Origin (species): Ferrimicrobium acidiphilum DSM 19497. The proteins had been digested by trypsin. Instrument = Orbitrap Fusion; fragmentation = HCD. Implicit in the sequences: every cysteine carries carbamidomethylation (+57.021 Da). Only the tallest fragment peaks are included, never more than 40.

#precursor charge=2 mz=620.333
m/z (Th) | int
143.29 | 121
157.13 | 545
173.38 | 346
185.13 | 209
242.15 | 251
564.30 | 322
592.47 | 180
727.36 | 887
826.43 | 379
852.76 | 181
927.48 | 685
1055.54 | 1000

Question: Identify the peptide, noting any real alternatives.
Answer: ALGATVYATGSTK
Confidence in the match: high, 99%

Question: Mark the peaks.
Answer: y6 (564.30); y7 +Y (727.36); y8 +V (826.43); y9 +T (927.48); y11 +GA (1055.54); b2 +AL (185.13); b3 +G (242.15); a2 (157.13)

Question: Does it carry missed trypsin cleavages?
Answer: There are none.

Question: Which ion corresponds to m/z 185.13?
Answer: m/z 185.13 is b2: the first 2 residues (AL), charge 1+.